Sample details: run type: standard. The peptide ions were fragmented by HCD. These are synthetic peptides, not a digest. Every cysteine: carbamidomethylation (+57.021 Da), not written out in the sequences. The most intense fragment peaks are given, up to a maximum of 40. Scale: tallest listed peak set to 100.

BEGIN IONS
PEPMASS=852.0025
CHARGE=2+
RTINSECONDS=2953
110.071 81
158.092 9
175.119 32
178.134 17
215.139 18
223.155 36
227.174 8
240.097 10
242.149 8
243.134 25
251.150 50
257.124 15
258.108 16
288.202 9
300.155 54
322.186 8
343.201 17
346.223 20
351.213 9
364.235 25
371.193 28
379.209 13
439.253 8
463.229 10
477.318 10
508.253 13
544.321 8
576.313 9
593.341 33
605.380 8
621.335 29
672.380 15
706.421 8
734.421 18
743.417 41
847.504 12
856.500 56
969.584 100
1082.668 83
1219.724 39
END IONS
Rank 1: LEGALHLLLAQQQLR [99%]
Molecular formula: C76H131N23O21 | Calculated mass: 1701.9890 Da | Error: +0.9 ppm | Explained intensity: 91% | Precursor neutral mass: 1701.990 Da
Fragment ions: 110.071 H immonium; 158.092 y1-NH3; 175.119 y1; 215.139 a2; 223.155 internal LH-CO; 227.174 internal LL; 240.097 internal EGA-H2O; 242.149 internal QL; 243.134 b2; 251.150 internal LH; 257.124 internal QQ; 258.108 internal EGA; 288.202 y2; 300.155 b3; 322.186 internal ALH; 343.201 a4; 364.235 internal LHL; 371.193 b4; 379.209 internal GALH; 477.318 internal LHLL; 544.321 y4; 593.341 a6; 621.335 b6; 672.380 y5; 706.421 a7; 734.421 b7; 743.417 y6; 847.504 b8; 856.500 y7; 969.584 y8; 1082.668 y9; 1219.724 y10